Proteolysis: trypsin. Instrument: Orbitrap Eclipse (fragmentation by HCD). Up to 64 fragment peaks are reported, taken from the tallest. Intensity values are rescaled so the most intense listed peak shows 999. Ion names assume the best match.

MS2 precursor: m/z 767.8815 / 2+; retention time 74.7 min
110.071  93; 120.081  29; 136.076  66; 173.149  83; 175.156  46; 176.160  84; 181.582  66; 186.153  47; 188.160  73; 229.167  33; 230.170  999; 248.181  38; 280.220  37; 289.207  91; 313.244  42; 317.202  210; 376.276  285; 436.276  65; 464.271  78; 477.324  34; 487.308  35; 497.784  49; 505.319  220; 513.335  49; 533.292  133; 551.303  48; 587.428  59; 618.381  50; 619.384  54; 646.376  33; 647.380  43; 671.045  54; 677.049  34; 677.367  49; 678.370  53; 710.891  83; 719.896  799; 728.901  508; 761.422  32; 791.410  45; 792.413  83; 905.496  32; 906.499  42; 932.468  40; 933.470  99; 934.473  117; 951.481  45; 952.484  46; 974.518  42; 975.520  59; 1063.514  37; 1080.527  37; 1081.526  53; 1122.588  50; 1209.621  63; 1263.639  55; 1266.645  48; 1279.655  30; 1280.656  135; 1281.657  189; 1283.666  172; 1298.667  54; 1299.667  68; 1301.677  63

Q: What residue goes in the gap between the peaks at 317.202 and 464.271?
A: Gap of 147.069 observed, consistent with residue mass 147.068 for phenylalanine (F).

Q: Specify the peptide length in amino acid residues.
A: Number of residues: 9.

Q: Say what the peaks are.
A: y1 +K[TMT6plex] at 376.276; y2 +E at 505.319; y4 +GD at 677.367; y5 +N at 791.410; b1 +[TMT6plex]-S at 317.202; b2 +F at 464.271; y2-H2O at 487.308; b3-H3PO4 at 533.292; b4-H3PO4 at 646.376; b7-H3PO4 at 932.468; a1 at 289.207; a2 at 436.276; imm(F) at 120.081; tag ion at 230.170

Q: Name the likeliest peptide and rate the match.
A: [TMT6plex]-SFS[Phospho]INGDEK[TMT6plex] (very high, 99%)

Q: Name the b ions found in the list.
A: b1 and b2.

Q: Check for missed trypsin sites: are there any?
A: None were missed.

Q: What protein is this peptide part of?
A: Rhomboid-like protease (PF3D7_0506900, Q8I433), residues 92 to 100.

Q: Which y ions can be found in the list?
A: y1, y2, y4 and y5.